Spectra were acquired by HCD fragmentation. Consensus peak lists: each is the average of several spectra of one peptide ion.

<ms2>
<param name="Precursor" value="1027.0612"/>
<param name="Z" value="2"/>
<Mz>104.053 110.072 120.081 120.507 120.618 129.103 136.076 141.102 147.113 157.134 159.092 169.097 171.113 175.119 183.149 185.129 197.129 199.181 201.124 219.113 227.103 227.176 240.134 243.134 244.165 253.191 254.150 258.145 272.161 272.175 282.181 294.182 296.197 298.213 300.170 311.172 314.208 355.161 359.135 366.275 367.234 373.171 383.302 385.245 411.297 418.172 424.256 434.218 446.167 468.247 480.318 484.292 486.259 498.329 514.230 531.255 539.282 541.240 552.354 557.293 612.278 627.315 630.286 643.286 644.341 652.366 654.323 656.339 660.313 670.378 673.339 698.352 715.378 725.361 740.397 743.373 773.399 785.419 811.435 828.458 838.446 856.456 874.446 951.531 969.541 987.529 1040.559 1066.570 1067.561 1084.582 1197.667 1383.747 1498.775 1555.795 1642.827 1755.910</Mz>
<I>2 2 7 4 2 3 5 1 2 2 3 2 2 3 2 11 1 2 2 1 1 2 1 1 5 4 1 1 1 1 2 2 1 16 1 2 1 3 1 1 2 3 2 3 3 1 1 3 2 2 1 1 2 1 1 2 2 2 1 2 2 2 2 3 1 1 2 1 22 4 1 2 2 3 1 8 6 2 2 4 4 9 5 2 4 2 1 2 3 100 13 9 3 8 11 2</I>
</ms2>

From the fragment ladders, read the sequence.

Precursor neutral mass is 2052.108 Da (m/z 1027.0612, charge state 2+).

y series, read from the C-terminus, starting from water plus a proton (19.018):
y1 175.119: +156.101 = R
y3 434.218: +259.099 = a gap that fits C + R, or M + Q (order open)
y5 660.313: +226.095 = a gap that fits E + P (order open)
y6 773.399: +113.086 = L/I
y7 874.446: +101.047 = T
y8 987.529: +113.083 = L/I
y9 1084.582: +97.053 = P
y10 1197.667: +113.085 = L/I
y11 1383.747: +186.080 = W
y12 1498.775: +115.028 = D
y13 1555.795: +57.020 = G
y14 1642.827: +87.032 = S
y15 1755.910: +113.083 = L/I
Whole peptide (MH+) minus the last y ion: 297.21 = residues left unassigned

b fragments, read from the N-terminus, starting with one proton (1.007):
b2 185.129: +184.122 = a gap that fits A + L/I (order open)
b3 298.213: +113.084 = L/I
b4 411.297: +113.084 = L/I
b5 498.329: +87.032 = S
b7 670.378: +172.049 = a gap that fits D + G (order open)
b8 856.456: +186.078 = W
b9 969.541: +113.085 = L/I

These singly charged ions give only part of the sequence: (184.122 Da)LLSGDWLPLTL(226.095 Da)(259.099 Da)R. Mass does not tell L from I, so L stands for either.

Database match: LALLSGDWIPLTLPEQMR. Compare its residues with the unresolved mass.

- LA: calculated 184.121, observed 184.122
- PE: calculated 226.095, observed 226.095
- QM: calculated 259.099, observed 259.099
Peptide mass: 2052.108 Da (calculated).

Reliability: 99%
Peak assignments:
1084.582: y9
660.313: y5
298.213: b3
1197.667: y10
1642.827: y14
185.129: b2
856.456: b8
1383.747: y11
1555.795: y13
773.399: y6
874.446: y7
828.458: a8
670.378: b7
838.446: b8-18
969.541: b9
175.119: y1
1498.775: y12
643.286: y5-17
434.218: y3
1067.561: y9-17
373.171: internal LSGD
411.297: b4
385.245: internal ALLS
355.161: internal PEQ
159.092: Imm-W
468.247: internal LPEQ
446.167: internal SGDW
104.053: Imm-M
201.124: internal LS
227.176: internal LL
383.302: a4
157.134: a2
199.181: internal LL-28
987.529: y8
951.531: b9-18
1755.910: y15
652.366: b7-18
258.145: internal LSG
240.134: internal LSG-18
314.208: internal LLS
498.329: b5
272.175: internal WI-28
227.103: internal PE
296.197: internal LLS-18
359.135: internal GDW
300.170: internal WI
480.318: b5-18